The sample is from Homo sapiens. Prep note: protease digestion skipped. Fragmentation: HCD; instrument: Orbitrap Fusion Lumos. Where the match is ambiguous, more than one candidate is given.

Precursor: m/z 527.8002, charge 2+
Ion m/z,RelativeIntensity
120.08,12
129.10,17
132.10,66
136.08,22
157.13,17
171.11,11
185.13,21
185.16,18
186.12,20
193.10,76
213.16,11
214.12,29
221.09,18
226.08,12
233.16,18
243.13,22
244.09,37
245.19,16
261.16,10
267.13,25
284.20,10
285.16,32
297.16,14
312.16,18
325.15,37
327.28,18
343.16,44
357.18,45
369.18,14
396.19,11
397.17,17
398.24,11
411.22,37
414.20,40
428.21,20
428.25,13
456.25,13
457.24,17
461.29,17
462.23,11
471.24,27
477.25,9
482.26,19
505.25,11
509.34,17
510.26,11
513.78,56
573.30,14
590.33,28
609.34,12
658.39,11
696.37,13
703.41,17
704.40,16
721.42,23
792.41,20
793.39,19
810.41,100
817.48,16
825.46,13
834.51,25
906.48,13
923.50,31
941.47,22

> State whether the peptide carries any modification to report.
No, there is none to report.

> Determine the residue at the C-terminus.
Leucine or isoleucine, i.e. L/I.

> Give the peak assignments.
imm F 120.08, y1 132.10, imm Y 136.08, a2 193.10, b2 221.09, y2 245.19, y4-18 428.25, int(FSNL) 462.23, int(KFSN) 477.25, b5 609.34, b6 696.37, y6-18 703.41, y6-17 704.40, y6 721.42, b7-18 792.41, b7-17 793.39, b7 810.41, y7-17 817.48, y7 834.51, b8-17 906.48, b8 923.50

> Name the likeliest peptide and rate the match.
GYIKFSNLI 0.99